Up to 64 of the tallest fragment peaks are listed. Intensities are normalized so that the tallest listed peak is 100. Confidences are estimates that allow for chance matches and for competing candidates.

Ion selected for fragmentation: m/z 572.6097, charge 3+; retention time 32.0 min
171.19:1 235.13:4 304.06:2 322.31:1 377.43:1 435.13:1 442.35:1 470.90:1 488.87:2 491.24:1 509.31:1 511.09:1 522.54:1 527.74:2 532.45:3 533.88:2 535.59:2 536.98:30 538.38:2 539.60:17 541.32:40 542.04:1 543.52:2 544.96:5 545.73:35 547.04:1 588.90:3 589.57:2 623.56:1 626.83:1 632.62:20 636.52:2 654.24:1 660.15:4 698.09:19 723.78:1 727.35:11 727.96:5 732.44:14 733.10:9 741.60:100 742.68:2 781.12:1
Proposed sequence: SM(+15.99)SMSVGERVTLTC(+71.04)K (prob. 65%)
Fragment ions: y13(2+) (741.60) | y11(2+) (632.62) | y12(2+) (698.09) | y9(2+) (539.60) | y13-H2O(2+) (732.44) | b2 (235.13) | y10(2+) (588.90) | y5 (636.52) | y4 (535.59)

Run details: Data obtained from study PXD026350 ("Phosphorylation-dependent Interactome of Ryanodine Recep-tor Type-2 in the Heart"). The sample analysed here came from Mus musculus. The study maps proteins that bind the cardiac ryanodine receptor RyR2 in mouse ventricles and asks how phosphorylation at serine 2814 changes these interactions. Wild-type ventricular lysates were pulled down with anti-RyR2 antibody, IgG isotype control or beads only. Parallel anti-RyR2 pull-downs were done from wild-type, S2814A (non-phosphorylatable) and S2814D (phosphomimetic) knock-in mice. Sample conditions: material: heart ventricle lysate; treatment: IgG isotype control antibody. The protease here was trypsin. Instrument: LTQ Orbitrap Discovery (fragmentation by CID). MS2 resolution: low (0.5 m/z tolerance).